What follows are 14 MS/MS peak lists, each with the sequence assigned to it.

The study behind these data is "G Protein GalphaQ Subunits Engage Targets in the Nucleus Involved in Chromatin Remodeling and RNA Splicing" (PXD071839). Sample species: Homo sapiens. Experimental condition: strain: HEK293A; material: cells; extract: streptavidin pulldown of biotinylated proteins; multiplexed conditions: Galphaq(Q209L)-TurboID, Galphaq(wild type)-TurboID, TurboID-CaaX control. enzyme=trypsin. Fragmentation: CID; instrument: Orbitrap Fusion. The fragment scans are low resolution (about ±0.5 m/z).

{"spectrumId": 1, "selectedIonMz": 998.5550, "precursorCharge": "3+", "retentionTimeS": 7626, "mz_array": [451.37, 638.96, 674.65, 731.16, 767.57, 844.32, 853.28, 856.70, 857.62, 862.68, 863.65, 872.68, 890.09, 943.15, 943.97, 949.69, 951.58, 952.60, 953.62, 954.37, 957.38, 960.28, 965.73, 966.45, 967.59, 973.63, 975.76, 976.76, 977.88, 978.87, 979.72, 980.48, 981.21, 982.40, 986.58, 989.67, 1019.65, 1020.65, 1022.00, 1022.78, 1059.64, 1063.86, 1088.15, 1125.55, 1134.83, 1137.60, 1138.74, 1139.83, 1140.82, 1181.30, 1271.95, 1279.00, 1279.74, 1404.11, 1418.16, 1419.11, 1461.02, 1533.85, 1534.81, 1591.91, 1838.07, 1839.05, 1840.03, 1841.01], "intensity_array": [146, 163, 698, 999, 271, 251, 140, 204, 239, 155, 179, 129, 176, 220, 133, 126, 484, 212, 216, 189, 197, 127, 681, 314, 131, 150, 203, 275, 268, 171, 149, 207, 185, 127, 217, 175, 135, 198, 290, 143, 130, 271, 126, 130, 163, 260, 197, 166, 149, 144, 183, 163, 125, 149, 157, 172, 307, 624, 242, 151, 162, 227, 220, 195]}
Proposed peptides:
- (+304.21)-EK(+304.21)LPSLALPEGLGEPQGPEGPGGR	0.90
Mods: a TMTpro tag on the N-terminus and a TMTpro tag on K2
Theoretical neutral mass: 2992.6479 Da
Precursor error: -1.6 ppm
Explained intensity: 36%
Measured neutral mass: 2992.643 Da
Order not fixed by the main ion series: E1-L6, P9-E10, G13-E14, P15-Q16, G17-R24
What each peak is: 638.96 b6++ | 674.65 b7++ | 731.16 b8++ | 767.57 y16++ | 844.32 b10++ | 872.68 b11++ | 951.58 y10 | 952.60 y10 13C | 1134.83 b16++ | 1137.60 y12 | 1138.74 y12 13C | 1271.95 y23-H2O++ | 1461.02 b8 | 1533.85 y16 | 1534.81 y16 13C

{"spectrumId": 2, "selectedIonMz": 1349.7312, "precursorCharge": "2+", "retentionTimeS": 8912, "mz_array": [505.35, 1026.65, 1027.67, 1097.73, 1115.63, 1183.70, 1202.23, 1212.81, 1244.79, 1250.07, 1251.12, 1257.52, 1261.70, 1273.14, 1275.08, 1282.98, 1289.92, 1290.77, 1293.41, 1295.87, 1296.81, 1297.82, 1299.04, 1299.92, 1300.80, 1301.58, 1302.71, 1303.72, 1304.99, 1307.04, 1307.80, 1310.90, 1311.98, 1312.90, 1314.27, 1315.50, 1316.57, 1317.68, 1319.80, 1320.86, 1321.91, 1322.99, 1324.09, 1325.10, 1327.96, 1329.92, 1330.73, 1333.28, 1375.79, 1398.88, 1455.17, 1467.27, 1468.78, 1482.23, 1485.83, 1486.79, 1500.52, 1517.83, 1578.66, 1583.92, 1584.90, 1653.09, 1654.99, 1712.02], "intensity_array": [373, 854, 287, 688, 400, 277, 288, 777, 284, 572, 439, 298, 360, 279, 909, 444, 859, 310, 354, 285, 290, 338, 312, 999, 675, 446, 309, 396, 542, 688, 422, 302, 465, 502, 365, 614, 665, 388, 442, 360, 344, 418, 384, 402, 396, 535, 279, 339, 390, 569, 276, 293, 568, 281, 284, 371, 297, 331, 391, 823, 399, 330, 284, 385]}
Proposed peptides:
- (+304.21)-VTPGSGALQGQSVSVWELLFYR	0.90
Mods: a TMTpro tag on the N-terminus
Theoretical neutral mass: 2697.4451 Da
Precursor error: +1.0 ppm
Explained intensity: 21%
Measured neutral mass: 2697.448 Da
Order not fixed by the main ion series: V1-T2, P3-L8, G10-Q11, S12-V13, S14-V15, W16-R22
What each peak is: 505.35 b2 | 1026.65 y7 | 1027.67 y7 13C | 1097.73 b9-H2O or y20++ | 1115.63 b9 | 1212.81 y9 | 1398.88 y11 | 1583.92 y13 | 1584.90 y13 13C | 1654.99 b15-H2O | 1712.02 y14

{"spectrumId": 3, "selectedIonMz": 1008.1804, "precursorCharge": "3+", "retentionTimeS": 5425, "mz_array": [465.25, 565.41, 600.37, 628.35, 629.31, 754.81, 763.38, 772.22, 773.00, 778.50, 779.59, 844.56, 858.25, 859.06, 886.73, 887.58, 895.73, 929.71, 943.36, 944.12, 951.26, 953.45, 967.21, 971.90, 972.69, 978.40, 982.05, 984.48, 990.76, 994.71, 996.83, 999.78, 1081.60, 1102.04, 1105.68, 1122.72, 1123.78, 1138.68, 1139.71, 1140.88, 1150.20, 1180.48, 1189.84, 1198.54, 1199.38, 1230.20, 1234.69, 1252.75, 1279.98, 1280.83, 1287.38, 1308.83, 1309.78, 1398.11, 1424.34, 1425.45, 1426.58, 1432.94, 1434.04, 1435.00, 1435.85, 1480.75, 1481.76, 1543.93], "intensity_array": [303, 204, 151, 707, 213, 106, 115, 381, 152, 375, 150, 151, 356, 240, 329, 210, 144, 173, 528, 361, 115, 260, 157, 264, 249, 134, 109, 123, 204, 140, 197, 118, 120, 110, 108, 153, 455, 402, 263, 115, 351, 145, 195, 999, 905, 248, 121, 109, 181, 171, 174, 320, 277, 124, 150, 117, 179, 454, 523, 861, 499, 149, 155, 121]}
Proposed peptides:
- (+304.21)-C(+57.02)YPPPSVQSC(+57.02)PHGLGSTDNVNK(+304.21)	0.99
Mods: a TMTpro tag on the N-terminus, carbamidomethylation on C1, carbamidomethylation on C10 and a TMTpro tag on K22
Theoretical neutral mass: 3021.4934 Da
Precursor error: +8.6 ppm
Explained intensity: 42%
Measured neutral mass: 3021.519 Da
Order not fixed by the main ion series: P3-V7, S9-C10, P11-H12, T17-D18, N19-V20, N21-K22
What each peak is: 465.25 b1 | 565.41 y2 | 600.37 a2 | 628.35 b2 | 629.31 b2 13C | 772.22 y12++ | 778.50 y4 | 779.59 y4 13C | 858.25 b12++ | 886.73 b13++ | 895.73 y14++ | 943.36 b14++ | 994.71 y6 | 1081.60 y7 | 1105.68 b7 | 1138.68 y8 | 1139.71 y8 13C | 1198.54 y20++ | 1234.69 y9-NH3 | 1279.98 y21++ | 1308.83 y10 | 1309.78 y10 13C | 1480.75 b10 | 1481.76 b10 13C

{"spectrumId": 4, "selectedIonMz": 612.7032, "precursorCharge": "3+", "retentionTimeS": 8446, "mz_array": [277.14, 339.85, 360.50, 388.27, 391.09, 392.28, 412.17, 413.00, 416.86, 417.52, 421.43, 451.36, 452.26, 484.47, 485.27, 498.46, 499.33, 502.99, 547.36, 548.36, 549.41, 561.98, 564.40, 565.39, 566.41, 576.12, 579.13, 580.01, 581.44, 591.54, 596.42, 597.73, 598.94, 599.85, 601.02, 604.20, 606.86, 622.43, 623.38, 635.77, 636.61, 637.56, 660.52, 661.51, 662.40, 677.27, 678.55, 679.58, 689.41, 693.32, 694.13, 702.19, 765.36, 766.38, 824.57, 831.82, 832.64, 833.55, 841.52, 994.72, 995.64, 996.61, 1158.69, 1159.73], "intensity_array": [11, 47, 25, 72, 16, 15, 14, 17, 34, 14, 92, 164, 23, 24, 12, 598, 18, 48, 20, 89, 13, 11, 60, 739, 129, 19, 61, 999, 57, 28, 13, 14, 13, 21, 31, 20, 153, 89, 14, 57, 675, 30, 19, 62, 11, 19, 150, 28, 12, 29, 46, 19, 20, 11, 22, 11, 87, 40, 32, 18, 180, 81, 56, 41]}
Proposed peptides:
- (+304.21)-FVAPLYYINK(+304.21)	0.99
Mods: a TMTpro tag on the N-terminus and a TMTpro tag on K10
Theoretical neutral mass: 1835.0842 Da
Precursor error: +1.9 ppm
Explained intensity: 84%
Measured neutral mass: 1835.088 Da
Order not fixed by the main ion series: F1-A3, P4-L5
What each peak is: 339.85 y3++ | 416.86 b5++ | 421.43 y4++ | 451.36 y1 | 498.46 b6++ | 502.99 y5++ | 547.36 y2-H2O | 548.36 y2-NH3 | 549.41 y2-NH3 13C | 565.39 y2 | 566.41 y2 13C | 580.01 b7++ | 606.86 precursor-H2O+++ | 622.43 b3 | 623.38 b3 13C | 636.61 b8++ | 661.51 y3-NH3 | 662.40 y3-NH3 13C | 678.55 y3 | 679.58 y3 13C | 824.57 y4-NH3 | 832.64 b5 | 833.55 b5 13C | 841.52 y4 | 995.64 b6 | 996.61 b6 13C | 1158.69 b7 | 1159.73 b7 13C

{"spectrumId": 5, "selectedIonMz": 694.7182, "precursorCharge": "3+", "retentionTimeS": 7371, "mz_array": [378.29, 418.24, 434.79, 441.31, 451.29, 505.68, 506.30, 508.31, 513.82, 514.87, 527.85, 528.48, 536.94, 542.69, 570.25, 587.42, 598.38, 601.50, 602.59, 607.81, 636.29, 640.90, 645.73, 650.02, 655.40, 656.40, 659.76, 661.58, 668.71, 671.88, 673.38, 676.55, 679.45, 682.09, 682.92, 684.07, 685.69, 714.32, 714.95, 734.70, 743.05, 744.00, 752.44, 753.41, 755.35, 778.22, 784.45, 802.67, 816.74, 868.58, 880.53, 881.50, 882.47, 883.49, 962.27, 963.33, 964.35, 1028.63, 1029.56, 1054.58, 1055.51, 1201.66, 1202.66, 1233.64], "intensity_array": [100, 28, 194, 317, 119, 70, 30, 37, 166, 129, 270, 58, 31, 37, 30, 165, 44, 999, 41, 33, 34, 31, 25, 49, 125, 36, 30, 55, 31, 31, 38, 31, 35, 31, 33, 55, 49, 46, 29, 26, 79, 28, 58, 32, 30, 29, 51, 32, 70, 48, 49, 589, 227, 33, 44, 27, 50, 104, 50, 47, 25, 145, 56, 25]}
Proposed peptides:
- (+304.21)-QHGQLWFPEGFK(+304.21)	0.99
Mods: a TMTpro tag on the N-terminus and a TMTpro tag on K12
Theoretical neutral mass: 2081.1344 Da
Precursor error: -0.8 ppm
Explained intensity: 67%
Measured neutral mass: 2081.133 Da
Order not fixed by the main ion series: Q1-H2, G3-Q4
What each peak is: 378.29 b4++ | 434.79 b5++ | 441.31 y5++ | 451.29 y1 | 527.85 b6++ | 570.25 b2 | 598.38 y2 | 601.50 b7++ | 607.81 y7++ | 650.02 b8++ | 655.40 y3 | 656.40 y3 13C | 743.05 b10++ | 755.35 b4 | 784.45 y4 | 868.58 b5 | 881.50 y5 | 882.47 y5 13C | 1028.63 y6 | 1029.56 y6 13C | 1054.58 b6 | 1055.51 b6 13C | 1201.66 b7 | 1202.66 b7 13C

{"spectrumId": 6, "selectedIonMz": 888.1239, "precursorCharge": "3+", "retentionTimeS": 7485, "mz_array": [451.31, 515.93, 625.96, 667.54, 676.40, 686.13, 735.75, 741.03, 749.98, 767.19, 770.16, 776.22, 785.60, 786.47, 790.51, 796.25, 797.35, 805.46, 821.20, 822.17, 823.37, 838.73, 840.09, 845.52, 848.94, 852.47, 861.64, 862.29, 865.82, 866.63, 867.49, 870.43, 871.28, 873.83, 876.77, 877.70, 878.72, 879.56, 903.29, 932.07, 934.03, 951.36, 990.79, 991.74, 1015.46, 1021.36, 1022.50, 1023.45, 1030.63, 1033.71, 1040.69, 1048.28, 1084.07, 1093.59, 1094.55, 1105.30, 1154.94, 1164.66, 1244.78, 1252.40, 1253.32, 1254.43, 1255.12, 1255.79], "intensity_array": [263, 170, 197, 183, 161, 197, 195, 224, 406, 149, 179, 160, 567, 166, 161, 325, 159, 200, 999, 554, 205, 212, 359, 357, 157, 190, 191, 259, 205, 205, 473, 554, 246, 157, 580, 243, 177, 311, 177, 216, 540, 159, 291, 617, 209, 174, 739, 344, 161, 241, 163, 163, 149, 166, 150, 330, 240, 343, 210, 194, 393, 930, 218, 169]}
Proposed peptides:
- (+304.21)-ATRDELPYTFAAPESYEELR	0.99
Mods: a TMTpro tag on the N-terminus
Theoretical neutral mass: 2661.3247 Da
Precursor error: +9.4 ppm
Explained intensity: 31%
Measured neutral mass: 2661.350 Da
Order not fixed by the main ion series: A1-R3, D4-L6, P7-Y8, P13-E14, S15-L19
What each peak is: 625.96 b8++ | 676.40 b9++ | 749.98 b10++ | 785.60 b11++ | 796.25 y6 | 797.35 y6 13C | 821.20 b12++ | 934.03 b14++ | 990.79 b6 | 1015.46 y17++ | 1022.50 y8 | 1023.45 y8 13C | 1093.59 y9 or y18++ | 1164.66 y10 | 1244.78 b19++

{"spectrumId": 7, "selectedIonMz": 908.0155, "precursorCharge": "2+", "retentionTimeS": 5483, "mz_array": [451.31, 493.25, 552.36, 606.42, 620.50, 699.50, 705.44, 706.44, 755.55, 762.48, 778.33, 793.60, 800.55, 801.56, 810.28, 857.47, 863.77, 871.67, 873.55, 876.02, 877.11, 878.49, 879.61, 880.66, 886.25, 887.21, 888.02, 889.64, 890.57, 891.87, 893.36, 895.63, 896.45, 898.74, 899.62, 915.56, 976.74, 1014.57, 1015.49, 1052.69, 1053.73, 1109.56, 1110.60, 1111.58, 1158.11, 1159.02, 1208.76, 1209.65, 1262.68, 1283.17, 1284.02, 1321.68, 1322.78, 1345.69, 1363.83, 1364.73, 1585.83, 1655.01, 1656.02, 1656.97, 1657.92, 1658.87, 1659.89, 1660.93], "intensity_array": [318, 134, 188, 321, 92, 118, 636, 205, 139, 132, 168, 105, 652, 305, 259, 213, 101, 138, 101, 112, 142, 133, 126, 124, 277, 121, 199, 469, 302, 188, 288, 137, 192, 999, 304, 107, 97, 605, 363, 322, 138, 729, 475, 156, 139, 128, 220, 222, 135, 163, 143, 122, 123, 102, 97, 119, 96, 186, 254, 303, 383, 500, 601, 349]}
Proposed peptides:
- (+304.21)-STLVGHDTFTK(+304.21) via the M+1 peak	0.90
Mods: a TMTpro tag on the N-terminus and a TMTpro tag on K11
Theoretical neutral mass: 1813.0231 Da
Explained intensity: 48%
Measured neutral mass: 1814.016 Da (M+1 peak)
Order not fixed by the main ion series: S1-T2
What each peak is: 451.31 y1 | 493.25 b2 | 552.36 y2 | 606.42 b3 | 699.50 y3 | 705.44 b4 | 706.44 b4 13C | 762.48 b5 | 800.55 y4 | 801.56 y4 13C | 898.74 precursor-H2O++ | 915.56 y5 | 1014.57 b7 | 1015.49 b7 13C | 1052.69 y6 | 1053.73 y6 13C | 1109.56 y7 | 1110.60 y7 13C | 1208.76 y8 | 1262.68 b9 | 1321.68 y9 | 1322.78 y9 13C | 1345.69 b10-H2O | 1363.83 b10

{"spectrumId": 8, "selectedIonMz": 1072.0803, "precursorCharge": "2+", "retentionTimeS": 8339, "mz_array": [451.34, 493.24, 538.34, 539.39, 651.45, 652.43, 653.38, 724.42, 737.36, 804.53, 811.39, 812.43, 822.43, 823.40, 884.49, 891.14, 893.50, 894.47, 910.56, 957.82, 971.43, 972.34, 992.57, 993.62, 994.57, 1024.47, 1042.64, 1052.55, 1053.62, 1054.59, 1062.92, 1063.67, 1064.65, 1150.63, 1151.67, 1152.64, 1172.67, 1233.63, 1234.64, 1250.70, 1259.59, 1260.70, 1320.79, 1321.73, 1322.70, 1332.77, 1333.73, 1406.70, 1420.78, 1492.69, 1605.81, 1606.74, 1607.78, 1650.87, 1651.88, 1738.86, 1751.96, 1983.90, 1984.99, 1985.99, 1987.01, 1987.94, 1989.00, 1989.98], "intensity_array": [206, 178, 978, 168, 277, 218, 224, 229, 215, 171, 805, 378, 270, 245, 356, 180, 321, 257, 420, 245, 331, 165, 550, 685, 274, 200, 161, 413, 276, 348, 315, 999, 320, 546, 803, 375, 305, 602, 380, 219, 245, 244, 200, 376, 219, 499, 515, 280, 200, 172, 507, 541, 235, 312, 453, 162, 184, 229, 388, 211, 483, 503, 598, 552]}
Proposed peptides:
- (+304.21)-TSPFFSVYVSADSK(+304.21)	0.99
Mods: a TMTpro tag on the N-terminus and a TMTpro tag on K14
Theoretical neutral mass: 2142.1494 Da
Precursor error: -1.6 ppm
Explained intensity: 45%
Measured neutral mass: 2142.146 Da
Order not fixed by the main ion series: T1-S2, P3-F4, V7-Y8
What each peak is: 451.34 y1 | 493.24 b2 | 538.34 y2 | 539.39 y2 13C | 653.38 y3 | 724.42 y4 | 737.36 b4 | 811.39 y5 | 812.43 y5 13C | 884.49 b5 | 893.50 y6-NH3 | 910.56 y6 | 971.43 b6 | 972.34 b6 13C | 1052.55 b7-H2O | 1053.62 b7-H2O 13C | 1062.92 precursor-H2O++ | 1172.67 y8 | 1233.63 b8 | 1234.64 b8 13C | 1259.59 y9 | 1260.70 y9 13C | 1332.77 b9 | 1333.73 b9 13C | 1406.70 y10 | 1605.81 b12 | 1606.74 b12 13C | 1650.87 y12

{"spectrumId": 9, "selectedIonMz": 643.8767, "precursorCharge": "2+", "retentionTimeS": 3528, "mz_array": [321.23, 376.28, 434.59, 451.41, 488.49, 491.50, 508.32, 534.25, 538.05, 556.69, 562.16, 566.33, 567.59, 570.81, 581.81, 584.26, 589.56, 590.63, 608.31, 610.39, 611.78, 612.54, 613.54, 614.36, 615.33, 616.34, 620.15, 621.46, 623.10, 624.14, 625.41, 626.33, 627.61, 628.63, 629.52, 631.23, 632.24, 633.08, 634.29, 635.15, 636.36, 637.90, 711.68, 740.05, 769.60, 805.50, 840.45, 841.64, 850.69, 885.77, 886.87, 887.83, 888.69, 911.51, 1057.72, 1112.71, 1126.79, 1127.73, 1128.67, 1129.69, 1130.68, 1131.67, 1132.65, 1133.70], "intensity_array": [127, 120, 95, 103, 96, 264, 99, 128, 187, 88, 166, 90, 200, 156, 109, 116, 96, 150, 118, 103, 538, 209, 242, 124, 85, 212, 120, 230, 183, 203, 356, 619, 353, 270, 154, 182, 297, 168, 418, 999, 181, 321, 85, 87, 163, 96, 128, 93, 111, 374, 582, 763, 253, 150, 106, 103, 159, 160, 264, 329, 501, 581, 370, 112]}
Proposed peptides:
- (+304.21)-AAHQSSLLR	0.90
Mods: a TMTpro tag on the N-terminus
Theoretical neutral mass: 1285.7427 Da
Precursor error: -3.0 ppm
Explained intensity: 12%
Measured neutral mass: 1285.739 Da
Order not fixed by the main ion series: Q4-S5, S6-L8
What each peak is: 376.28 b1 | 488.49 y4 | 566.33 b3-H2O | 584.26 b3 | 635.15 precursor-H2O++ | 840.45 y7 | 911.51 y8 | 1112.71 b8

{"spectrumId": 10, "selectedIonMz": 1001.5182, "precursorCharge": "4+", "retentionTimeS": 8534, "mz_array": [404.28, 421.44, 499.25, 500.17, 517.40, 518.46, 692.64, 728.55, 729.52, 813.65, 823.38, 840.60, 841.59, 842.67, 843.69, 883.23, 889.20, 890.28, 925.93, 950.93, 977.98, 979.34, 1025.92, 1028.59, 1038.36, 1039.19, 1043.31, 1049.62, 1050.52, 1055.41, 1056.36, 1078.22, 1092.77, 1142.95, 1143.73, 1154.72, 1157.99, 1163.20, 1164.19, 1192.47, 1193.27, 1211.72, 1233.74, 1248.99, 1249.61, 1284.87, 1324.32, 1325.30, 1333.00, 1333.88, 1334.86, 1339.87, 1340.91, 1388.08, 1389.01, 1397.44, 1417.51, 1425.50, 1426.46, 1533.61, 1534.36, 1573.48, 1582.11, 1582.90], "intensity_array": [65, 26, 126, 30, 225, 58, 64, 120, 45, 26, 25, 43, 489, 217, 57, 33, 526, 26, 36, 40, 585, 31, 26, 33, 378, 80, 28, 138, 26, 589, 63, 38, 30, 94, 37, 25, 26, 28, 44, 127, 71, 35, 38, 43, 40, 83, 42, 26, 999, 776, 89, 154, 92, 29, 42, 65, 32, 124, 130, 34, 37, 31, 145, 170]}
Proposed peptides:
- (+304.21)-VIPNLPSEGQPALVEVHSMEALLQHTSEQEEMR	0.99
Mods: a TMTpro tag on the N-terminus
Theoretical neutral mass: 4002.0151 Da
Precursor error: +7.1 ppm
Explained intensity: 50%
Measured neutral mass: 4002.044 Da
Order not fixed by the main ion series: P3-N4, S7-E8, P11-A12, E15-V16, S18-R33
What each peak is: 404.28 b1 | 499.25 b2-H2O | 500.17 b2-H2O 13C | 517.40 b2 | 518.46 b2 13C | 728.55 b4 | 729.52 b4 13C | 813.65 a5 | 841.59 b5 | 842.67 b5 13C | 889.20 y23+++ | 1028.59 y17++ | 1043.31 b17++ | 1142.95 y19++ | 1154.72 b8 | 1192.47 y20++ | 1211.72 b9 | 1248.99 y21++ | 1333.00 y23++ | 1339.87 b10 | 1340.91 b10 13C | 1425.50 y25++ | 1533.61 y27++ | 1582.11 y28++ | 1582.90 b27-H2O++

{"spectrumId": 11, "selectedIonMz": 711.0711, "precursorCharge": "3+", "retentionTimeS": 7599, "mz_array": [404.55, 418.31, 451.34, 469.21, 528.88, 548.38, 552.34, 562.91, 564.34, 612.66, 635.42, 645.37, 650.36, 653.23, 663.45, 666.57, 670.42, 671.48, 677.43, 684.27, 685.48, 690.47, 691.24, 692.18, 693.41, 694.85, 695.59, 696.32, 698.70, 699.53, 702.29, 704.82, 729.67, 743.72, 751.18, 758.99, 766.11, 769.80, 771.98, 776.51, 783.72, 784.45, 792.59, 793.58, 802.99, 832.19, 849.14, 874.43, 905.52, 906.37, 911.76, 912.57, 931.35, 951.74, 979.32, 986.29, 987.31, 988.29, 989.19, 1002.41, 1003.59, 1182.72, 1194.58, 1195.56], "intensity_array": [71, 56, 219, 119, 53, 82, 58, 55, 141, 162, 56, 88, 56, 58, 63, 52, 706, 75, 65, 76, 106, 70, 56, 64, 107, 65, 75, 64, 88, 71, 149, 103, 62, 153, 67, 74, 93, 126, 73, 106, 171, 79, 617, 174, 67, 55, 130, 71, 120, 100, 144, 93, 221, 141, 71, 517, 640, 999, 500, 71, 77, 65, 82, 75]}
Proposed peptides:
- (+304.21)-K(+304.21)AESAEDFPILFR	0.99
Mods: a TMTpro tag on the N-terminus and a TMTpro tag on K1
Theoretical neutral mass: 2130.1970 Da
Precursor error: -2.6 ppm
Explained intensity: 26%
Measured neutral mass: 2130.191 Da
Order not fixed by the main ion series: K1-E3, S4-E6
What each peak is: 418.31 y3-NH3 | 469.21 b3++ | 548.38 y4 | 612.66 b6++ | 645.37 y5 | 670.42 b7++ | 743.72 b8++ | 792.59 b9++ or y6 | 849.14 b10++ | 905.52 b11++ | 979.32 b12++ | 1194.58 y10 | 1195.56 y10 13C

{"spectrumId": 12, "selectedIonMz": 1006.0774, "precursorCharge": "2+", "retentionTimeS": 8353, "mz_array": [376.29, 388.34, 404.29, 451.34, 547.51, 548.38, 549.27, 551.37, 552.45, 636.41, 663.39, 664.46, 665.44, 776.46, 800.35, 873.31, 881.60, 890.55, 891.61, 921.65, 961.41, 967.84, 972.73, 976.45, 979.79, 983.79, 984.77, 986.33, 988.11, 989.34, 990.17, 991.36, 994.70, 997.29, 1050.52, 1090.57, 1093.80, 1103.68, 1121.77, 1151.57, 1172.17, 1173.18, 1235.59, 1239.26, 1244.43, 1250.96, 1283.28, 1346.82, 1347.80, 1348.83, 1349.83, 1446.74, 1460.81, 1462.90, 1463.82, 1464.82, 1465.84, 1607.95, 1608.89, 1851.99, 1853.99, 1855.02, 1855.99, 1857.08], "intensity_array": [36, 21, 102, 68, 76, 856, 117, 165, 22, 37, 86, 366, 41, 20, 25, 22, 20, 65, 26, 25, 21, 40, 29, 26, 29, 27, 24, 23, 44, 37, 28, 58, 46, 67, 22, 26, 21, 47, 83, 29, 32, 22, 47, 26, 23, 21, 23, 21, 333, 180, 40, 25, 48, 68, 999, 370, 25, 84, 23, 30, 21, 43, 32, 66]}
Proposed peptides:
- (+304.21)-VFLPC(+57.02)TVNLDPK(+304.21)	0.99
Mods: a TMTpro tag on the N-terminus, carbamidomethylation on C5 and a TMTpro tag on K12
Theoretical neutral mass: 2010.1469 Da
Precursor error: -3.3 ppm
Explained intensity: 80%
Measured neutral mass: 2010.140 Da
Order not fixed by the main ion series: P4-C5, T6-V7
What each peak is: 376.29 a1 | 404.29 b1 | 451.34 y1 | 548.38 y2 | 549.27 y2 13C | 551.37 b2 | 552.45 b2 13C | 636.41 a3 | 663.39 y3 | 664.46 b3 | 665.44 b3 13C | 776.46 y4 | 890.55 y5 | 891.61 y5 13C | 921.65 b5 | 997.29 precursor-H2O++ | 1090.57 y7 | 1103.68 b7-H2O | 1121.77 b7 | 1235.59 b8 | 1347.80 y9 | 1348.83 b9 | 1349.83 b9 13C | 1446.74 b10-NH3 | 1460.81 y10 | 1463.82 b10 | 1464.82 b10 13C | 1607.95 y11 | 1608.89 y11 13C

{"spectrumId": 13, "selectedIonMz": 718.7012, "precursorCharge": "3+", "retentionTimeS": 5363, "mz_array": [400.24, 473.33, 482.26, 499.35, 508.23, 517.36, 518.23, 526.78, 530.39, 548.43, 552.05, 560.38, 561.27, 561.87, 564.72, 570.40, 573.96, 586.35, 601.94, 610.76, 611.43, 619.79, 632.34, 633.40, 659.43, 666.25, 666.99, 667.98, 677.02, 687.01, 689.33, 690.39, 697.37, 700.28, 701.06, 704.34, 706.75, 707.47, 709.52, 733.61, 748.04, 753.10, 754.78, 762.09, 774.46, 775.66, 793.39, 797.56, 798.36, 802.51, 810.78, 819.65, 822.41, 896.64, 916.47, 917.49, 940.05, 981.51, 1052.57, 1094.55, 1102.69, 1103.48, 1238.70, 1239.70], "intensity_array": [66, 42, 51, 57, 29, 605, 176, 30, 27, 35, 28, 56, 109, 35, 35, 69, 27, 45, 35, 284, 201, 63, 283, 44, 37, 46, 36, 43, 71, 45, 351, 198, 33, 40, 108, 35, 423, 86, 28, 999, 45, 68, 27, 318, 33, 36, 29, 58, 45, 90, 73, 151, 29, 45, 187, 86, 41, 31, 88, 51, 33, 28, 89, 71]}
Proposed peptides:
- (+304.21)-QSSVSSTASVNLGDPGSTR	0.99
Mods: a TMTpro tag on the N-terminus
Theoretical neutral mass: 2153.0885 Da
Precursor error: -3.1 ppm
Explained intensity: 66%
Measured neutral mass: 2153.082 Da
Order not fixed by the main ion series: Q1-S3, V4-S5, S6-T7, P15-G16, T18-R19
What each peak is: 517.36 y5 | 518.23 y5 13C | 561.27 b9-H2O++ | 570.40 b9++ | 610.76 b10-H2O++ | 632.34 y6 | 633.40 y6 13C | 677.02 b11++ | 689.33 y7 | 690.39 y7 13C | 733.61 b12++ | 762.09 b13++ | 774.46 y16++ | 793.39 b5 | 802.51 y8 | 819.65 b14++ | 896.64 b16++ | 916.47 y9 | 917.49 y9 13C | 940.05 b17++ | 981.51 b7 | 1052.57 b8 | 1102.69 y11 | 1238.70 b10 | 1239.70 b10 13C

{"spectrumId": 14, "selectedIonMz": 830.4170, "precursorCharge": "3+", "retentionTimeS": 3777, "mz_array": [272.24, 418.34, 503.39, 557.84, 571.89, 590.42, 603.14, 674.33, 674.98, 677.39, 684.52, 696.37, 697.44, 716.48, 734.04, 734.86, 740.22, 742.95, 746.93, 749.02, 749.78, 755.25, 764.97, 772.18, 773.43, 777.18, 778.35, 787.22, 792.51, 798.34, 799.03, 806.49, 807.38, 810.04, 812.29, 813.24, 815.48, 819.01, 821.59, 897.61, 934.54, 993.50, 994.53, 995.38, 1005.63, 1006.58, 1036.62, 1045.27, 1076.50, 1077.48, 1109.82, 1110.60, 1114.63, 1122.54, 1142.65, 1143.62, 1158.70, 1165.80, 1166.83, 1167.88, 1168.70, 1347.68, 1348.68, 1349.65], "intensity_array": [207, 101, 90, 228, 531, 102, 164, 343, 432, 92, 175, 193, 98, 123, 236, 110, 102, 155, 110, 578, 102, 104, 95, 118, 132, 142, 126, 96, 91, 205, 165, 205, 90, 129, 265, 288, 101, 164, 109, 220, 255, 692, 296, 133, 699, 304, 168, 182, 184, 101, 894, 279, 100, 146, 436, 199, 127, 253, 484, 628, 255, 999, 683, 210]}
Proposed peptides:
- (+304.21)-LTASEQAHPQEPAESAHEPR	0.99
Mods: a TMTpro tag on the N-terminus
Theoretical neutral mass: 2488.2267 Da
Precursor error: +1.0 ppm
Explained intensity: 56%
Measured neutral mass: 2488.229 Da
Order not fixed by the main ion series: T2-A3, P9-Q10, P12-E14, S15-H17, P19-R20
What each peak is: 272.24 y2 | 418.34 b1 | 571.89 b8++ | 590.42 b3 | 674.33 y12++ | 677.39 b4 | 684.52 b10++ | 696.37 y6 | 697.44 y6 13C | 742.95 y13++ | 749.02 b11++ | 806.49 b5 | 897.61 b14++ | 934.54 b6 | 993.50 y9 | 994.53 y9 13C | 1005.63 b7 | 1006.58 b7 13C | 1045.27 b17++ | 1109.82 b18++ | 1114.63 a8 | 1122.54 y10 | 1142.65 b8 | 1143.62 b8 13C | 1347.68 y12 | 1348.68 y12 13C